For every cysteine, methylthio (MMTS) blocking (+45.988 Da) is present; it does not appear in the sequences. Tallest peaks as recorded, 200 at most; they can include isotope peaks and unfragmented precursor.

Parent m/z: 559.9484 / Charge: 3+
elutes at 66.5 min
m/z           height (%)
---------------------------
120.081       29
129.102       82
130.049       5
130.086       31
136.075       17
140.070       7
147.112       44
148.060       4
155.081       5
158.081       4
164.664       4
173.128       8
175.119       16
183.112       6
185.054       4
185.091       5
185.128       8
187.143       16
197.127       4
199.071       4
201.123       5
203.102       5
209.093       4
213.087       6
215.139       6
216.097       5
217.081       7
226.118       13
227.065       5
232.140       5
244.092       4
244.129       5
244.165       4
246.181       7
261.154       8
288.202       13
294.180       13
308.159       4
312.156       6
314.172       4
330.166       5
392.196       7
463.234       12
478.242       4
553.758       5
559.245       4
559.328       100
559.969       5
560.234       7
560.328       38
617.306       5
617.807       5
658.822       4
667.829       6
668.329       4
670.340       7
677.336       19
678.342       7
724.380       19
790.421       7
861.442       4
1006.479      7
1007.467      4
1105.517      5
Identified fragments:
y1-H2O	129.10
y1	147.11
y1-NH3	130.09
immonium F	120.08
y6	724.38
y2	294.18
b6-H2O	670.34
int. SEL-H2O	312.16
y11++	667.83
b2-H2O	213.09
y10++ 13C	617.81
y9	1105.52
y10++	617.31
int. SEL	330.17
a2	203.10
y11++ 13C	668.33
y7	861.44
y11-H2O++	658.82
Best candidate: ETLTKDEHTSELFK
Match probability: 99%
Mass error: -1.4 ppm; Share of listed intensity explained: 39%; Backbone bonds with an ion: 7 of 13; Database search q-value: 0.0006; Source protein: Ribosome biogenesis protein UTP30 (UTP30, P36144); Location: 85-98; Precursor neutral mass: 1676.823 Da

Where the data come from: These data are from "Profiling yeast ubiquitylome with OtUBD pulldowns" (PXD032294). The sample was prepared from Saccharomyces cerevisiae. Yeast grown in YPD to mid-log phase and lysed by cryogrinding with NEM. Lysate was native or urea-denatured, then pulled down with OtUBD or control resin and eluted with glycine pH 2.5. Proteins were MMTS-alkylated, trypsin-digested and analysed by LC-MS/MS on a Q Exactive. Sample conditions: material: whole cell lysate, affinity pulldown eluate; medium: YPD; time: mid-exponential phase. The digestion used trypsin. Measurements were performed with Q Exactive as the instrument.